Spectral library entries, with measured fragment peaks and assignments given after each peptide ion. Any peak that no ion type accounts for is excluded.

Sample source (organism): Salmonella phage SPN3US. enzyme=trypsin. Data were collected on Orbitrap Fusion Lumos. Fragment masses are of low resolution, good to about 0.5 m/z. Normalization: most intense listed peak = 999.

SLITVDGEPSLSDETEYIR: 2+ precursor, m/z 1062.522
173.15 360 a2
175.08 147 y1
201.13 673 b2
288.16 91 y2
296.18 114 b3-H2O
314.20 268 b3
387.22 88 a4
397.19 733 b4-H2O
398.18 94 b4-H2O isotope
415.19 365 b4
416.11 65 b4 isotope
451.22 180 y3
486.23 76 a5
496.26 287 b5-H2O
514.28 94 b5
580.22 79 y4
655.30 190 y11++
668.32 62 b7-H2O
681.30 133 y5
810.34 255 y6
925.28 94 y7
1012.34 238 y8
1125.38 69 y9
1212.40 64 y10
1309.46 999 y11
1310.46 115 y11 isotope
Confidence in the match: confident

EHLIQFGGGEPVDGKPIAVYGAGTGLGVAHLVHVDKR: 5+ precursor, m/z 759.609
102.02 125 a1
136.11 579 immonium Y
175.13 281 y1
267.11 287 b2
303.21 999 y2
362.16 155 b3-H2O
380.19 453 b3
493.27 220 b4
502.38 145 y8++
603.33 158 b5-H2O
621.31 301 b5
622.34 132 b5 isotope
654.31 249 y5
672.52 185 y12++
701.12 502 y13++
751.40 282 b6-NH3 or y14++
753.34 239 y6
768.45 145 b6
780.13 687 y15++
815.62 206 y16++
844.15 716 y17++ or y25+++
866.47 153 y7
909.88 447 y27+++
925.73 372 y18++
939.39 171 b9
1003.45 146 y8
1068.42 284 b10
1069.41 184 b10 isotope
1115.77 313 y22++
Confidence in the match: confident

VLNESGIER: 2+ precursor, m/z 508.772
175.17 102 y1
185.17 656 a2
213.15 234 b2
304.21 39 y2
327.16 65 b3
400.26 39 y3-NH3
417.24 34 y3
474.28 145 y4
499.89 88 parent-H2O++
561.27 345 y5
672.35 33 y6-H2O
690.32 235 y6
786.36 32 y7-H2O
787.34 156 y7-NH3
804.38 999 y7
805.38 71 y7 isotope
900.40 49 y8-NH3
917.42 175 y8
Confidence in the match: confident

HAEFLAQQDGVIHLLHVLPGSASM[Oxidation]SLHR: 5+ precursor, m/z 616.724
110.14 407 immonium H
120.22 125 immonium F
175.19 149 y1
209.14 267 b2
299.83 112 b5++
312.17 102 y2
335.31 222 b6++
338.19 189 b3
457.22 104 a4
485.20 721 b4
486.26 149 b4 isotope
512.27 196 y4
529.77 863 y10++
570.28 156 a5
586.42 218 y11++
598.30 999 b5
599.28 356 b5 isotope
659.42 134 y5
669.26 664 b6
670.26 183 b6 isotope
704.39 92 y13++
746.29 146 y6
797.35 166 b7
798.48 105 b7 isotope
961.37 131 y9
1058.36 603 y10
1059.39 245 y10 isotope
Confidence in the match: confident